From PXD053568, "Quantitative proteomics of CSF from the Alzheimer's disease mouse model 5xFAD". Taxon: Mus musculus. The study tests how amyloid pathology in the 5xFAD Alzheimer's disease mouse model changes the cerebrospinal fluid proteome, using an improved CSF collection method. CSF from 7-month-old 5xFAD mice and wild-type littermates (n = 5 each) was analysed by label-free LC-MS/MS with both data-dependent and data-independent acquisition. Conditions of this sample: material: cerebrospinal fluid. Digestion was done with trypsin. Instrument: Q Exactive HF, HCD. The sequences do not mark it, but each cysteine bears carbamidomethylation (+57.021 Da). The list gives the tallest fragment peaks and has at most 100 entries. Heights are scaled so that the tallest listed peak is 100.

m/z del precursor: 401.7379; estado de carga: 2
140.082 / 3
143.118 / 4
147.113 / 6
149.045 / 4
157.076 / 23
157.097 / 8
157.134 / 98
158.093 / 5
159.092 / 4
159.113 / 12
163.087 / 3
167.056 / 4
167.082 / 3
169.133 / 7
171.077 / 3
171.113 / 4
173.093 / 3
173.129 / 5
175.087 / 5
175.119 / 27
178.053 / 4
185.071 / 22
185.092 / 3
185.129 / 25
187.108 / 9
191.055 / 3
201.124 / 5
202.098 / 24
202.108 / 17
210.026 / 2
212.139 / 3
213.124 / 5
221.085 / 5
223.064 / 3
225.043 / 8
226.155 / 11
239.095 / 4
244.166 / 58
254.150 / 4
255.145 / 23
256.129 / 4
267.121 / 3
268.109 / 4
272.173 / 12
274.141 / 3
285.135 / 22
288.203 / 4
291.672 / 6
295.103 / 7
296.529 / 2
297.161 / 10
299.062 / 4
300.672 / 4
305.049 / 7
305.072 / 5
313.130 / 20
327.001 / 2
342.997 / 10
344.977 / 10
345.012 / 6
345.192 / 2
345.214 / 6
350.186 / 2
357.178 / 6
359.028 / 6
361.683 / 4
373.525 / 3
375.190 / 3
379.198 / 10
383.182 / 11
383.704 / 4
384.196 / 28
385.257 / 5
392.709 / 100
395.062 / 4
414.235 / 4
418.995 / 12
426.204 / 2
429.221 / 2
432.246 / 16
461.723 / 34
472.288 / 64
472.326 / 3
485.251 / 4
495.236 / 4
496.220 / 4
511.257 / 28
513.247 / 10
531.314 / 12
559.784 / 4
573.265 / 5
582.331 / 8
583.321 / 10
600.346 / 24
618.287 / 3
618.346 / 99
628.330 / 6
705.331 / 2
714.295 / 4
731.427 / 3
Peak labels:
147.113,y1 +K
244.166,y2 +P
345.214,y3 +T
432.246,y4 +S
531.314,y5 +V
618.346,y6 +S
731.427,y7 +L
185.129,b2 +AL
226.155,y2-H2O
414.235,y4-H2O
300.672,y6-H2O++
254.150,b3-H2O
157.134,a2
256.129,int(SVS-H2O)
274.141,int(SVS)
375.190,int(SVST)
Candidates, best first: {"ALSVSTPK": 0.99}
Modified residues: none
Monoisotopic mass: 801.4596 Da
Error: +2.0 ppm
Cleavages seen: 7 of 7
Specificity: one end was not made by the enzyme